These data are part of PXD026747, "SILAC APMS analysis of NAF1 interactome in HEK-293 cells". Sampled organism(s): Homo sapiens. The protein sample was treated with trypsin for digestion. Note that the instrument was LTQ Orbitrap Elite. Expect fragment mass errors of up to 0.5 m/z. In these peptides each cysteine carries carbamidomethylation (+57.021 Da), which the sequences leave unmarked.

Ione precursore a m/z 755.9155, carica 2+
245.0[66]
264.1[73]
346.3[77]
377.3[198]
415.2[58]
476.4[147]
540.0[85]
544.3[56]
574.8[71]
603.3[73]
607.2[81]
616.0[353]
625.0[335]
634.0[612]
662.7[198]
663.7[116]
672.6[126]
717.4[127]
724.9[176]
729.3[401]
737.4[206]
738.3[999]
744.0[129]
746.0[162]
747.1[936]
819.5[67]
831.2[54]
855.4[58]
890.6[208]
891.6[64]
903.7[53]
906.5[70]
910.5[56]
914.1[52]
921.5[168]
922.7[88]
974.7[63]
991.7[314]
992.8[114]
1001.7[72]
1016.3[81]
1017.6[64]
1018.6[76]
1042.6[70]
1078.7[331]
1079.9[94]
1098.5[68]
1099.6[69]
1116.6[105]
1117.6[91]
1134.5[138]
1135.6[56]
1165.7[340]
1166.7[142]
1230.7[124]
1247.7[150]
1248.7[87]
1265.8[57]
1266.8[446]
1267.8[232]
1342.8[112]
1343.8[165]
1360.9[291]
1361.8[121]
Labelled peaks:
mz,ion
245.0,b2
264.1,y2
346.3,b3
377.3,y3
415.2,b4-H2O
476.4,y4
540.0,y9++
603.3,b6-H2O
625.0,y11-H2O++
634.0,y11++
662.7,y5
717.4,b7-H2O
747.1,precursor-H2O++
890.6,y7
891.6,y7 iso1
974.7,y8-NH3
991.7,y8
992.8,y8 iso1
1017.6,b9-H2O
1018.6,b9-NH3
1078.7,y9
1116.6,b10-H2O
1134.5,b10
1135.6,b10 iso1
1165.7,y10
1166.7,y10 iso1
1230.7,b11-NH3
1247.7,b11
1248.7,b11 iso1
1266.8,y11
1267.8,y11 iso1
1342.8,b12-H2O
1343.8,b12-NH3
1360.9,b12
1361.8,b12 iso1
Best hit: LMTSSTNNWVLIK[+4.0251]
Est. probability: 99%
Next best: none close
Formula: C67H107[2H]4N17O20S
Error: +0.1 ppm
Share of listed intensity explained: 62%
Protein: AP-3 complex subunit delta-1 (AP3D1, O14617)
Protein positions: 228-240